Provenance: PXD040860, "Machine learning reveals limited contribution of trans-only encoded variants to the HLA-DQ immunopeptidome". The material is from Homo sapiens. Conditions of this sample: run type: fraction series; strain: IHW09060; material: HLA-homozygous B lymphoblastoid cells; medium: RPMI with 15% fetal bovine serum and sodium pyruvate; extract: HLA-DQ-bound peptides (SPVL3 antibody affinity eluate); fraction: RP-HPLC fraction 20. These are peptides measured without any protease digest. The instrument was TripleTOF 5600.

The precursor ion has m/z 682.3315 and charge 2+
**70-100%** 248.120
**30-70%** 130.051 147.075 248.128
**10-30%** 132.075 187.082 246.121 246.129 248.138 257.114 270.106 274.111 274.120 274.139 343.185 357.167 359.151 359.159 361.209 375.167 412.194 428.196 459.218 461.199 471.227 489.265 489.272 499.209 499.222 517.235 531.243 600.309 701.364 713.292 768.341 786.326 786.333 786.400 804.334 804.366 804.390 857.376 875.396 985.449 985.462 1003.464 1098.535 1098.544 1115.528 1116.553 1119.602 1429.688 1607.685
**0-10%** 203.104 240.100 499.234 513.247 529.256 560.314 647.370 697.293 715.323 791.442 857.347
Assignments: y2 248.128 | y1 147.075 | y1-17 130.051 | a2 246.121 | b4-18 428.196 | b3 375.167 | b2 274.120 | int(TAAD) 359.159 | b11-18 1098.535 | b9 875.396 | y3 361.209 | y4 489.265 | b3-18 357.167 | b8-18 786.333 | b8 804.366 | b5 517.235 | b11 1116.553 | y3-18 343.185 | b10 1003.464 | b10-18 985.449 | b9-18 857.376 | b5-18 499.234 | b7-18 715.323 | y5 560.314
Assignment: SWTAADTAAQITQ
Confidence: high
Lower-ranked matches: -
Theoretical neutral mass: 1362.6416 Da | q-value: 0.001 | Residues whose order the peaks leave open: S1-W2, D6-A8